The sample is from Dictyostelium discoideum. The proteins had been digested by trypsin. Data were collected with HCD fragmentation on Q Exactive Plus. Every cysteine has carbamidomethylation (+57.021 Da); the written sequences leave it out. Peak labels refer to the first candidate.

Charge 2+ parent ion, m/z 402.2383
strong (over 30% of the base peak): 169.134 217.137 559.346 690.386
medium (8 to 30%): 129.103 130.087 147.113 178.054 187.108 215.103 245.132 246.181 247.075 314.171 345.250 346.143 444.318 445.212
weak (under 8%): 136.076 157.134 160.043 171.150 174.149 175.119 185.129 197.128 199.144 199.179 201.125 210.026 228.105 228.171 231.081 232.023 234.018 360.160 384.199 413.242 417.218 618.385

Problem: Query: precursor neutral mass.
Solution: Neutral mass: 802.462 Da; formula: (m/z − 1.00728) × 2.

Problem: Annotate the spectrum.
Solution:
- 147.113: y1
- 246.181: y2
- 345.250: y3
- 444.318: y4
- 559.346: y5
- 690.386: y6
- 245.132: b2
- 360.160: b3
- 129.103: y1-H2O
- 130.087: y1-NH3
- 228.171: y2-H2O
- 217.137: a2
- 171.150: int(VV-CO)
- 187.108: int(DV-CO)
- 199.144: int(VV)
- 215.103: int(DV)
- 247.075: int(MD)
- 314.171: int(DVV)
- 346.143: int(MDV)
- 413.242: int(DVVV)
- 445.212: int(MDVV)

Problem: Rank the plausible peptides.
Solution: LMDVVVK 99%

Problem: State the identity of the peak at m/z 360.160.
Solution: m/z 360.160 = b3; the first 3 residues (LMD), charge 1+.

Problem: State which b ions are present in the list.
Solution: b2 and b3.

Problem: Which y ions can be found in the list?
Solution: y1, y2, y3, y4, y5 and y6.